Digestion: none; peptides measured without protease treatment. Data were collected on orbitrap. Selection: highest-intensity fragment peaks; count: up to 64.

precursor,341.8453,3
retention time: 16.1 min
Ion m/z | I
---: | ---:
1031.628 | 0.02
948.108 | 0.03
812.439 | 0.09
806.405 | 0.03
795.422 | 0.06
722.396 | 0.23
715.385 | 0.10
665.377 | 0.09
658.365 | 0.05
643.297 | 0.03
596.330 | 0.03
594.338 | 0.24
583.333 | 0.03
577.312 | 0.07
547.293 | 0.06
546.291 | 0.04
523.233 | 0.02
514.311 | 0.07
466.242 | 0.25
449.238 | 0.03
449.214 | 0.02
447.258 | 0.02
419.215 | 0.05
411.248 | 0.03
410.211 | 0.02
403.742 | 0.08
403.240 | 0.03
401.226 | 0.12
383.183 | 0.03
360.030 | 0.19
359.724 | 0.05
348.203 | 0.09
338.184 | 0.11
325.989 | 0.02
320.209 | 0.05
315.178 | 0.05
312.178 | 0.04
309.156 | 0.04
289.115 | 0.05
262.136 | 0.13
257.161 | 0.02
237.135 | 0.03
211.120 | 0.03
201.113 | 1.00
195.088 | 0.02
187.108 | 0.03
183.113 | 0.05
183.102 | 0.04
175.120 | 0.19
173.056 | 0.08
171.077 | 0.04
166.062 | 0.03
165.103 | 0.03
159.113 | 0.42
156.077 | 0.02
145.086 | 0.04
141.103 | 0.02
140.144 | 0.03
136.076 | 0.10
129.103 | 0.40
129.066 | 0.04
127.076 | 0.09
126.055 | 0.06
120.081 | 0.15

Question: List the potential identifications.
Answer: SVDGAKQYR
Confidence: near certain, 99%
Could also be: nothing close

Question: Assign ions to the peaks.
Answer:
| m/z | ion |
|---|---|
| 175.120 | y1 |
| 338.184 | y2 |
| 466.242 | y3 |
| 594.338 | y4 |
| 665.377 | y5 |
| 722.396 | y6 |
| 419.215 | y7++ |
| 187.108 | b2 |
| 449.214 | y3-NH3 |
| 577.312 | y4-NH3 |
| 410.211 | y7-H2O++ |
| 159.113 | a2 |
| 257.161 | int GAK |
| 136.076 | immonium Y |

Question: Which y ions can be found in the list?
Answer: y1, y2, y3, y4, y5, y6 and y7.

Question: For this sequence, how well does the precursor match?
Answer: The deviation from the calculated m/z of 341.8454 is -0.4 ppm.

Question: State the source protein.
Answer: Complement C4-A (C4A, P0C0L4), residues 574 to 582 (not unique: other genes encoding it, 1).